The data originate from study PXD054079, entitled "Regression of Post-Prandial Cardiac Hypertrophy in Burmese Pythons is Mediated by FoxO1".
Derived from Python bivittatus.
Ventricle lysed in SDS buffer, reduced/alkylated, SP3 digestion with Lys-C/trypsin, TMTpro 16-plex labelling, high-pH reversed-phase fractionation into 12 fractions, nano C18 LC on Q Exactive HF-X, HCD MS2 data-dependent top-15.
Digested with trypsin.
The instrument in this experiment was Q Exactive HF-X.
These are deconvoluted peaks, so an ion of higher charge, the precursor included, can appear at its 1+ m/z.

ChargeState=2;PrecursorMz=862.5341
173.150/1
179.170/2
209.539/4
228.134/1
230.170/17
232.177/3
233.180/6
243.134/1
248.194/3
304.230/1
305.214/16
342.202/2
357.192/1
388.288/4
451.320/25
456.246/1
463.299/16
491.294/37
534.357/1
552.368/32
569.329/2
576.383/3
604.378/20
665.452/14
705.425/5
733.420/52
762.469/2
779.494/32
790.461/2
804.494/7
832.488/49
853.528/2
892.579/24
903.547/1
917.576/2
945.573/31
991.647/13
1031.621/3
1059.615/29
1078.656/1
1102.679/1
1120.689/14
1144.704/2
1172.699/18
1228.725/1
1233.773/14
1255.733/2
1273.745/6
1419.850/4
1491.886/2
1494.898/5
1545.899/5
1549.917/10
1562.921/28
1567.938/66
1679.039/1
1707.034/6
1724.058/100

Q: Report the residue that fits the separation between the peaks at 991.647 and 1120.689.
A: Measured gap 129.042 versus residue mass 129.043: a match to glutamate (E).

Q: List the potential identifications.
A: [TMTpro]-WLEVINITK[TMTpro] [99%]

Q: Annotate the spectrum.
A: int IN at 228.134 | int LE at 243.134 | whole tag at 305.214 | int LEV at 342.202 | y1 at 451.320 | int EVIN at 456.246 | a1 at 463.299 | b1 at 491.294 | y2-H2O at 534.357 | y2 at 552.368 | a2 at 576.383 | b2 at 604.378 | y3 at 665.452 | a3 at 705.425 | b3 at 733.420 | y4-NH3 at 762.469 | y4 at 779.494 | a4 at 804.494 | b4 at 832.488 | parent-H2O++ at 853.528 | y5 at 892.579 | a5 at 917.576 | b5 at 945.573 | y6 at 991.647 | a6 at 1031.621 | b6 at 1059.615 | y7-H2O at 1102.679 | y7 at 1120.689 | a7 at 1144.704 | b7 at 1172.699 | y8 at 1233.773 | b8-H2O at 1255.733 | b8 at 1273.745 | parent at 1724.058

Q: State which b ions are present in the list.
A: b1, b2, b3, b4, b5, b6, b7 and b8.

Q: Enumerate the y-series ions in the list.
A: y1, y2, y3, y4, y5, y6, y7 and y8.

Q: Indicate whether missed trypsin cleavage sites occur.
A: None.